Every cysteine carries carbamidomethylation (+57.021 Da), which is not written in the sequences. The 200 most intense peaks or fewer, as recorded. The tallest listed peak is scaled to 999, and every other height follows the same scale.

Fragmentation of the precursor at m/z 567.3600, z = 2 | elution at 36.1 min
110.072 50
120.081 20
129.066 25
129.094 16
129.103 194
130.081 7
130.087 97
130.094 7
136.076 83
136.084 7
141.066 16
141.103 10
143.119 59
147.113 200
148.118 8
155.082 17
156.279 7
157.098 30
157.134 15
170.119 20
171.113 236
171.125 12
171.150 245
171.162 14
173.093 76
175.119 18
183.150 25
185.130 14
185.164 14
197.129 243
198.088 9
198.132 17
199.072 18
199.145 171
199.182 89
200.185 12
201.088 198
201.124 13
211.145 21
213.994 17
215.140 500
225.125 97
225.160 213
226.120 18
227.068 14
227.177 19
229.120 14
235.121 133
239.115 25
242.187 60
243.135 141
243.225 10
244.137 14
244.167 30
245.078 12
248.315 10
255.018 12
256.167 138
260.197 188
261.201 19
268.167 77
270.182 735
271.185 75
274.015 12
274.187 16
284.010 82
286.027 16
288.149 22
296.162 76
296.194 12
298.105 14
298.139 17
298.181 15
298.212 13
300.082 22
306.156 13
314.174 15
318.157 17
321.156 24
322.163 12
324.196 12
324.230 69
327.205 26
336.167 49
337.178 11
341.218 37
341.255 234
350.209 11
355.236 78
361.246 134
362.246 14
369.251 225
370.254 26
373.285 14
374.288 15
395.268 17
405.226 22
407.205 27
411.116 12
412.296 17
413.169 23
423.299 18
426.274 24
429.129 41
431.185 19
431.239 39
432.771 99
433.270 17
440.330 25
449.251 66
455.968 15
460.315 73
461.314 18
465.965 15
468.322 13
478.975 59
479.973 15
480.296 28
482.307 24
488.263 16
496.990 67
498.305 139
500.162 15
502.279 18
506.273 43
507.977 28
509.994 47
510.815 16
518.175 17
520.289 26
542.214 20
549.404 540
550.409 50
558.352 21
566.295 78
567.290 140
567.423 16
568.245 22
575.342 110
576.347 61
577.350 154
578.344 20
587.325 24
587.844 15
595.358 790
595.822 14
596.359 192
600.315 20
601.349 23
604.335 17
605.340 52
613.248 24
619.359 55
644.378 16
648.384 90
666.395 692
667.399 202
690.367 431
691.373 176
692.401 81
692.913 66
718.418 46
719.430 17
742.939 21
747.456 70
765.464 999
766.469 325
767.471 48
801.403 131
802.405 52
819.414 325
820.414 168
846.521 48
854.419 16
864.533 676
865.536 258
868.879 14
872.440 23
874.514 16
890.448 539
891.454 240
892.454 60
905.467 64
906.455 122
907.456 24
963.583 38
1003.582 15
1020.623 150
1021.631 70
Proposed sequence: LGVVVAPHTLK (confidence 0.99)
Calculated mass: 1132.6968 Da; Error: +7.6 ppm; Explained intensity: 59%; Protein: Large ribosomal subunit protein bL9m (MRPL9, Q9BYD2); Species: Homo sapiens
Annotated peaks:
- imm. H, 110.072
- y1-H2O, 129.103
- y1-NH3, 130.087
- a2, 143.119
- y1, 147.113
- y1 13C, 148.118
- GV internal, 157.098
- b2, 171.113
- VV-CO internal, 171.150
- TL-H2O internal, 197.129
- TL-H2O internal 13C, 198.132
- VV internal, 199.145
- TL internal, 215.140
- PH internal, 235.121
- HT internal, 239.115
- a3, 242.187
- GVV internal, 256.167
- y2, 260.197
- y2 13C, 261.201
- VAP internal, 268.167
- b3, 270.182
- b3 13C, 271.185
- y5++, 298.181
- VVV internal, 298.212
- APH internal, 306.156
- PHT-H2O internal, 318.157
- PHT internal, 336.167
- a4, 341.255
- GVVV internal, 355.236
- y3, 361.246
- y3 13C, 362.246
- b4, 369.251
- b4 13C, 370.254
- VAPH internal, 405.226
- APHT internal, 407.205
- y8++, 432.771
- y8++ 13C, 433.270
- PHTL internal, 449.251
- b5, 468.322
- y4-H2O, 480.296
- y9++, 482.307
- y4, 498.305
- y10++, 510.815
- parent-H2O++, 558.352
- y5-H2O, 577.350
- y5, 595.358
- y5 13C, 596.359
- y6-H2O, 648.384
- y6, 666.395
- y6 13C, 667.399
- y7-H2O, 747.456
- y7, 765.464
- y7 13C, 766.469
- y7 13C2, 767.471
- y8-H2O, 846.521
- y8, 864.533
- y8 13C, 865.536
- b9, 874.514
- y10, 1020.623
- y10 13C, 1021.631

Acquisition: The material is from Homo sapiens. Precursor fragmentation: HCD.